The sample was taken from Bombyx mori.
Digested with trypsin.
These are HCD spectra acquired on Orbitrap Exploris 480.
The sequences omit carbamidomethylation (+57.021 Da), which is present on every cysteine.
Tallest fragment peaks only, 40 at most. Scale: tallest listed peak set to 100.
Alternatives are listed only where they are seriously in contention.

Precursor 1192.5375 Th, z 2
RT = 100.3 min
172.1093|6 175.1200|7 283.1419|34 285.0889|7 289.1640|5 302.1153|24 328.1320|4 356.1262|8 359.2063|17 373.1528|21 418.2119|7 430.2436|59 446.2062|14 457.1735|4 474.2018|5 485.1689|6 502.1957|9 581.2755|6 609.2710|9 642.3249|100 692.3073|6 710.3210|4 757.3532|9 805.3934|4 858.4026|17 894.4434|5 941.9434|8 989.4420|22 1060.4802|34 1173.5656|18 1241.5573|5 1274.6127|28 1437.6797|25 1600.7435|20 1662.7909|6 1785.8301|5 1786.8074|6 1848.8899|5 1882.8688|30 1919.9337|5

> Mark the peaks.
175.1200 (y1), 283.1419 (int PGQ), 302.1153 (b2), 359.2063 (y3), 373.1528 (b3), 430.2436 (y4), 446.2062 (int PGQY), 474.2018 (a4), 502.1957 (b4), 609.2710 (int PGQYY), 642.3249 (y6), 710.3210 (int PGQYYT), 757.3532 (y7), 858.4026 (y8), 941.9434 (y17++), 989.4420 (y9), 1060.4802 (y10), 1173.5656 (y11), 1274.6127 (y12), 1437.6797 (y13), 1600.7435 (y14), 1785.8301 (y16), 1882.8688 (y17)

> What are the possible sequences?
- WDAEPGQYYTLAMTDPDAPSR [almost certain, 99%]